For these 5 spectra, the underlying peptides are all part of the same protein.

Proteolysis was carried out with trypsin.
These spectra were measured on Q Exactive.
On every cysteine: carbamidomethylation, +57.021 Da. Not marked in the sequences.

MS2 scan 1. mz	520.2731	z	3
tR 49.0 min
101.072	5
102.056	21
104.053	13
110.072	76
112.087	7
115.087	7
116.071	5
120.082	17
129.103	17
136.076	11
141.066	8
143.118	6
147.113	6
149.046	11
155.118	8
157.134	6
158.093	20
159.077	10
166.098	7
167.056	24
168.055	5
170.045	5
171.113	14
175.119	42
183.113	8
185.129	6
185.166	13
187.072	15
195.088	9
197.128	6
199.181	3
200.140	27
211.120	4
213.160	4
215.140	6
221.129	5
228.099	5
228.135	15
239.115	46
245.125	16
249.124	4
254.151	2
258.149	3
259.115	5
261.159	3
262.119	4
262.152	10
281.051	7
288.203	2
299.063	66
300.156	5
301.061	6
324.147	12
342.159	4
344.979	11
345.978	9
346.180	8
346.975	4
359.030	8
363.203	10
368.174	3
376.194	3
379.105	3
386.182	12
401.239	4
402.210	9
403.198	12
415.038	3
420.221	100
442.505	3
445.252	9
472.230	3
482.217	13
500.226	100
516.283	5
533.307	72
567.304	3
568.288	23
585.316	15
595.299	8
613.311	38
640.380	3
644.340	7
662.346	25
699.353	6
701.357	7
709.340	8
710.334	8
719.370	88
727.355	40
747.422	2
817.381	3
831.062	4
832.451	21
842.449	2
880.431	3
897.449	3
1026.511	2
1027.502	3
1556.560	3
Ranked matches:
- HTFNINLGEIGTSR (confidence 99%)
Fragment ions: 500.226 -> b4, 420.221 -> y4, 719.370 -> y7, 110.072 -> immonium H, 533.307 -> y5, 239.115 -> b2, 175.119 -> y1, 727.355 -> b6, 613.311 -> b5, 200.140 -> internal NI-CO, 662.346 -> y6, 102.056 -> immonium E, 832.451 -> y8, 158.093 -> y1-NH3, 120.082 -> immonium F, 245.125 -> y2-NH3, 585.316 -> a5, 228.135 -> internal NI, 187.072 -> internal GE, 171.113 -> internal LG, 482.217 -> b4-H2O, 386.182 -> b3, 403.198 -> y4-NH3, 363.203 -> y3, 262.152 -> y2, 159.077 -> internal GT, 402.210 -> y4-H2O, 595.299 -> b5-H2O, 710.334 -> b6-NH3, 709.340 -> b6-H2O, 141.066 -> internal GT-H2O, 644.340 -> y6-H2O, 112.087 -> immonium R-NH3, 701.357 -> y7-H2O, 143.118 -> internal LG-CO, 221.129 -> internal TF-CO, 516.283 -> y5-NH3, 300.156 -> internal LGE, 262.119 -> internal FN, 211.120 -> a2, 249.124 -> internal TF, 472.230 -> a4, 368.174 -> b3-H2O, 880.431 -> b8-NH3, 258.149 -> y5-H2O^2, 1026.511 -> b9

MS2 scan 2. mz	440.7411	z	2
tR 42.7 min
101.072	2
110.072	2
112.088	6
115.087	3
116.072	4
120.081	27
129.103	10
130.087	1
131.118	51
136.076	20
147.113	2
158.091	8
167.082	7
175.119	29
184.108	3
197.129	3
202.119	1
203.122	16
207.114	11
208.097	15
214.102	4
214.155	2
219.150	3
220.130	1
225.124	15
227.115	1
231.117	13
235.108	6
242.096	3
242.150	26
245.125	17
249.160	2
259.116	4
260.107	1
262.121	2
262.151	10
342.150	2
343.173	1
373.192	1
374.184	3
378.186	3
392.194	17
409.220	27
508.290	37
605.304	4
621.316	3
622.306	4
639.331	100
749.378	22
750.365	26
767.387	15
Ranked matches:
- LQMVFSR (confidence 99%)
Fragment ions: 639.331 -> y5, 508.290 -> y4, 175.119 -> y1, 120.081 -> immonium F, 409.220 -> y3, 242.150 -> b2, 750.365 -> y6-NH3, 749.378 -> y6-H2O, 392.194 -> y3-NH3, 245.125 -> y2-NH3, 203.122 -> internal MV-CO, 767.387 -> y6, 225.124 -> b2-NH3, 231.117 -> internal MV, 207.114 -> internal FS-CO, 262.151 -> y2, 158.091 -> y1-NH3, 235.108 -> internal FS, 112.088 -> immonium R-NH3, 622.306 -> y5-NH3, 621.316 -> y5-H2O, 378.186 -> internal MVF, 214.155 -> a2, 101.072 -> immonium Q, 260.107 -> internal QM, 373.192 -> b3

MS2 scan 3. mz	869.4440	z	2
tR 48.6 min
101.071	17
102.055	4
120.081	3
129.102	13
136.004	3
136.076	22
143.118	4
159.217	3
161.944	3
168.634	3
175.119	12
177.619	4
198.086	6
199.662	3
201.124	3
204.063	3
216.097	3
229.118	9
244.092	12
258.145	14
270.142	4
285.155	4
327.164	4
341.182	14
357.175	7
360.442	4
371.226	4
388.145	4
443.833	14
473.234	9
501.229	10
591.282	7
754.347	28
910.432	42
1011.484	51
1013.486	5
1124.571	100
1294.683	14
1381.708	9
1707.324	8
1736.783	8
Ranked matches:
- IDQSGIITGVYSNGASR (confidence 99%)
Fragment ions: 1124.571 -> y11, 1011.484 -> y10, 910.432 -> y9, 754.347 -> y7, 136.076 -> immonium Y, 101.071 -> immonium Q, 258.145 -> internal SGI, 1294.683 -> y13, 244.092 -> internal DQ, 175.119 -> y1, 501.229 -> b5, 473.234 -> a5, 229.118 -> b2, 1381.708 -> y14, 357.175 -> b3, 591.282 -> y6, 198.086 -> internal QS-H2O, 371.226 -> internal SGII, 388.145 -> internal DQSG, 201.124 -> a2, 216.097 -> internal QS

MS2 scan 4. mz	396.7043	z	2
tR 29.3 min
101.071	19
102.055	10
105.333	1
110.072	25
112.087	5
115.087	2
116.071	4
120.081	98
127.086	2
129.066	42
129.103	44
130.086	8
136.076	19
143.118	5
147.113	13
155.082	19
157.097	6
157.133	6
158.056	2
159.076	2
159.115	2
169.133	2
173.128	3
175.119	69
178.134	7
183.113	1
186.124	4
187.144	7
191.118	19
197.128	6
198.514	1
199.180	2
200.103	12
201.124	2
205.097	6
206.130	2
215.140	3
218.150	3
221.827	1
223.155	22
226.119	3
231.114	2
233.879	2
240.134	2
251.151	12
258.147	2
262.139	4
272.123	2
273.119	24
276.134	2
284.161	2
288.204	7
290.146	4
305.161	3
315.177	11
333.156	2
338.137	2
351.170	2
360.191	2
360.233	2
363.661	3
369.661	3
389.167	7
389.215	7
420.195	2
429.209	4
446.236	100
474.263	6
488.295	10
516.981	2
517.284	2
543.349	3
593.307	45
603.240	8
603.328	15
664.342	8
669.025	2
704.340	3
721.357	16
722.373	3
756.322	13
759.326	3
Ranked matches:
- AGAFGVDR (confidence 99%)
Fragment ions: 446.236 -> y4, 120.081 -> immonium F, 175.119 -> y1, 593.307 -> y5, 129.103 -> internal GV-CO, 129.066 -> b2, 273.119 -> y2-NH3, 101.071 -> a2, 721.357 -> y7, 200.103 -> b3, 664.342 -> y6, 389.215 -> y3, 205.097 -> internal FG, 157.097 -> internal GV, 112.087 -> immonium R-NH3, 429.209 -> y4-NH3, 290.146 -> y2, 704.340 -> y7-NH3, 276.134 -> internal GAF, 272.123 -> internal GVD, 333.156 -> internal GAFG

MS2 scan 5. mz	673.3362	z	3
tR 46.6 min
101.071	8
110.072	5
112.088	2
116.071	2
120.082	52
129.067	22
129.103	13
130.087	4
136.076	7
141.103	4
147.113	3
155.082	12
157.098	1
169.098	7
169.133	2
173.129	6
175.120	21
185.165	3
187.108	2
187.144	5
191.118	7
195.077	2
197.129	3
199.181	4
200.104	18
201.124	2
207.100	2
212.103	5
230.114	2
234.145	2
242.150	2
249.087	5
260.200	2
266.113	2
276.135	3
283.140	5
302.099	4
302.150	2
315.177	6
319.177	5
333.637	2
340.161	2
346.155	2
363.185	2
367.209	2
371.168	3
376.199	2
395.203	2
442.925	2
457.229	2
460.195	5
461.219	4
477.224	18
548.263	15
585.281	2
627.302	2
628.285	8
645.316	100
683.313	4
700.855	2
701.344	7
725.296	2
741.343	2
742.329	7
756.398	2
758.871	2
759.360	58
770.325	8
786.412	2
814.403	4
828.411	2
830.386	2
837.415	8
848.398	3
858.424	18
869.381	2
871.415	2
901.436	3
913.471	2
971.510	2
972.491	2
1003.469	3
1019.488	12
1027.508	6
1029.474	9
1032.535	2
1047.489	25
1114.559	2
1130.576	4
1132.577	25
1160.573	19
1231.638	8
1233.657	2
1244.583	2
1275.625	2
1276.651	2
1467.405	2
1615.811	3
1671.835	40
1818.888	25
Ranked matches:
- AGAFGVDRDGTLVNPANGMR (confidence 99%)
Fragment ions: 645.316 -> y6, 759.360 -> y7, 120.082 -> immonium F, 1671.835 -> y16, 1818.888 -> y17, 1047.489 -> b11, 1132.577 -> a12, 129.067 -> b2, 175.120 -> y1, 1160.573 -> b12, 477.224 -> y4, 858.424 -> y8, 200.104 -> b3, 548.263 -> y5, 129.103 -> internal GV-CO, 1019.488 -> a11, 1029.474 -> b11-H2O, 628.285 -> y6-NH3, 101.071 -> a2, 169.098 -> internal PA, 742.329 -> y7-NH3, 460.195 -> y4-NH3, 283.140 -> internal NPA, 212.103 -> internal NP, 141.103 -> internal PA-CO, 276.135 -> internal GAF, 901.436 -> y17-NH3^2, 346.155 -> y3-NH3, 700.855 -> y13^2, 828.411 -> b17^2, 112.088 -> immonium R-NH3, 363.185 -> y3, 340.161 -> internal PANG, 971.510 -> y9, 871.415 -> b9-H2O, 157.098 -> internal GV

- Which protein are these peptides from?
  Flagellar hook protein FlgE (flgE, Q56326, Treponema phagedenis).

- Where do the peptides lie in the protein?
  AGAFGVDR (115-122), AGAFGVDRDGTLVNPANGMR (115-134), LQMVFSR (217-223), HTFNINLGEIGTSR (310-323), IDQSGIITGVYSNGASR (353-369).

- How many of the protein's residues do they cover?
  58 of the 463 residues, or 13%.